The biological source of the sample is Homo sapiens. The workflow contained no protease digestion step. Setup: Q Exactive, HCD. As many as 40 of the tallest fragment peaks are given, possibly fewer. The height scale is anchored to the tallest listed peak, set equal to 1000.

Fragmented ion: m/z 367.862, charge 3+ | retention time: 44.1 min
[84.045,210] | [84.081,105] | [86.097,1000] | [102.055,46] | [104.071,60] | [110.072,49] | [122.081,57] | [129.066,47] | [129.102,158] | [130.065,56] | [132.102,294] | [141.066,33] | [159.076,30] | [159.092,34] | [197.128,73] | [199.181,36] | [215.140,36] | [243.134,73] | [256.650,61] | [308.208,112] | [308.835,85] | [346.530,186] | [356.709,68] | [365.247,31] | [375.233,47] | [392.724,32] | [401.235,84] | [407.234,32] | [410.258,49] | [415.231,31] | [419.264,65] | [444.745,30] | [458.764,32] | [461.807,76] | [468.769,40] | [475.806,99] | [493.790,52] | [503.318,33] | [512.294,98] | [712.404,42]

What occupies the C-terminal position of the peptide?
L/I, leucine or isoleucine.

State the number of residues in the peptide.
Length: 9 residues.

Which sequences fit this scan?
M(+15.99)EISIHRSL, probability 99%

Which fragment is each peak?
y1 132.10, y3 375.23, y4 512.29, y4 2+ 256.65, y6 712.40, y6 2+ 356.71, y8-H2O 2+ 468.77, precursor-CH4SO 3+ 346.53, int EI-CO 215.14, int EI 243.13, imm E-H2O 84.05, imm L/I 86.10, imm E 102.06, imm H 110.07